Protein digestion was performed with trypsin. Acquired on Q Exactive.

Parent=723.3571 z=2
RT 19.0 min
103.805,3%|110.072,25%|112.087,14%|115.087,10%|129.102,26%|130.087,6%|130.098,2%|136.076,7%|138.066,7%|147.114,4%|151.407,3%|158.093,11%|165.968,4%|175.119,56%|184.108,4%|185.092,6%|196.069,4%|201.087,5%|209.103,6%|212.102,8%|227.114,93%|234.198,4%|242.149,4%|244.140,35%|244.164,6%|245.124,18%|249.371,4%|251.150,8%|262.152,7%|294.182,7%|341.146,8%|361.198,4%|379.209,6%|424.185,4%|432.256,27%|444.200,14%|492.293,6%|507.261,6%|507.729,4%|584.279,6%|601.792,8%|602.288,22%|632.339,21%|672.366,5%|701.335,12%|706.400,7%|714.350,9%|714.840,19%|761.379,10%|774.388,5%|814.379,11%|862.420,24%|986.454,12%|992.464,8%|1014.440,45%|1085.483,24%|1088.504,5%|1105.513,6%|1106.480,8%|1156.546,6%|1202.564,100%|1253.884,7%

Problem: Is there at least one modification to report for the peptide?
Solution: The answer is no.

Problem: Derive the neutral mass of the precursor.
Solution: The m/z less the proton mass (1.00728), all multiplied by 2, is 1444.700 Da.

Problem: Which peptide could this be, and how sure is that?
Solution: SRPNETEAEAVSR
Match probability: 0.99

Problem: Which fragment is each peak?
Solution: y11 (1202.564) | b2-NH3 (227.114) | y1 (175.119) | b9 (1014.440) | b2 (244.140) | y4 (432.256) | b10 (1085.483) | y8 (862.420) | y6 (632.339) | precursor-NH3²⁺ (714.840) | y2-NH3 (245.124) | immonium R-NH3 (112.087) | a9 (986.454) | y1-NH3 (158.093) | b7 (814.379) | y7 (761.379) | precursor-H2O²⁺ (714.350) | int(PN) (212.102) | int(PNE) (341.146) | y11²⁺ (601.792) | y2 (262.152) | b5 (584.279) | y10 (1105.513) | y10-NH3 (1088.504) | int(EA) (201.087) | b9²⁺ (507.729) | int(PN-CO) (184.108)